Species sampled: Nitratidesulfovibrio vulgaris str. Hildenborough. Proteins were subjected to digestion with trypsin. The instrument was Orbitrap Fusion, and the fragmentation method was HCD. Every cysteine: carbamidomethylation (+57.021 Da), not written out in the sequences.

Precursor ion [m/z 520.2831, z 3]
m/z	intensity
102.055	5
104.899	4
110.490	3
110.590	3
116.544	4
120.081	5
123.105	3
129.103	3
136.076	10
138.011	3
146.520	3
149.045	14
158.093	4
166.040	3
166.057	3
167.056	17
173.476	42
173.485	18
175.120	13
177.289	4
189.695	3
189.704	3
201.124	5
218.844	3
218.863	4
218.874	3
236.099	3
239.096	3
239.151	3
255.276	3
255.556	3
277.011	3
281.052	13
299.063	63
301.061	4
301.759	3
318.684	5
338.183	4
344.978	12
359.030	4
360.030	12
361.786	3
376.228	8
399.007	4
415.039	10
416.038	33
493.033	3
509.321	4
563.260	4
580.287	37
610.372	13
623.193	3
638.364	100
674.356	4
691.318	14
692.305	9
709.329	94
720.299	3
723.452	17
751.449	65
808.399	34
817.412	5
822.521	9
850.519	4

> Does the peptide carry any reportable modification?
Modifications to report: none.

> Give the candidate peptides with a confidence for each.
VRPVGELVENQYR (prob. 99%)

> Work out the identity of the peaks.
b6	638.364
y5	709.329
b7	751.449
y4	580.287
y6	808.399
a7	723.452
y5-H2O	691.318
y1	175.120
a6	610.372
immonium Y	136.076
y5-NH3	692.305
a8	822.521
b7^2+	376.228
immonium E	102.055
y2	338.183
b5	509.321
b8	850.519
y1-NH3	158.093
y4-NH3	563.260
b2-NH3	239.151